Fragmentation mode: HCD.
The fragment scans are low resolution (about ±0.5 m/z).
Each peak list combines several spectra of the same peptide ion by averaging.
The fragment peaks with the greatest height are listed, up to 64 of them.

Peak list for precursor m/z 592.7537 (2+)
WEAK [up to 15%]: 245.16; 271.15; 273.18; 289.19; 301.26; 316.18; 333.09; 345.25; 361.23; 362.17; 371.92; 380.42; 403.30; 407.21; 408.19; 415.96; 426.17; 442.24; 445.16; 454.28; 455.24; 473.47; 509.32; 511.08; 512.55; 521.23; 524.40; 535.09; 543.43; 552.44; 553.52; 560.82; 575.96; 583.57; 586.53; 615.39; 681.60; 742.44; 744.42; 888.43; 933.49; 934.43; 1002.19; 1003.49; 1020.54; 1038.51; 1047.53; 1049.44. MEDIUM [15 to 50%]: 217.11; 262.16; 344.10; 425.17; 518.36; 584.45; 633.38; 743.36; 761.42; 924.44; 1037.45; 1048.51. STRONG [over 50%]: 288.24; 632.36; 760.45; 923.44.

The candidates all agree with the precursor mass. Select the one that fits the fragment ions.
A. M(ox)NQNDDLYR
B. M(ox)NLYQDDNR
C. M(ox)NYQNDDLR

Selected: C, M(ox)NYQNDDLR. Matched b and y fragment ions: 4 for A, 4 for B and 12 for C.

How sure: 0.99
Assigned peaks: [(288.24, "y2"), (403.30, "y3"), (518.36, "y4"), (632.36, "y5"), (760.45, "y6"), (923.44, "y7"), (1037.45, "y8"), (262.16, "b2"), (425.17, "b3"), (271.15, "y2-NH3"), (615.39, "y5-NH3"), (742.44, "y6-H2O"), (743.36, "y6-NH3"), (1020.54, "y8-NH3"), (245.16, "b2-NH3"), (407.21, "b3-H2O"), (408.19, "b3-NH3"), (426.17, "b3 M+1"), (633.38, "y5 M+1"), (744.42, "y6-NH3 M+1"), (761.42, "y6 M+1"), (924.44, "y7 M+1"), (1038.51, "y8 M+1")]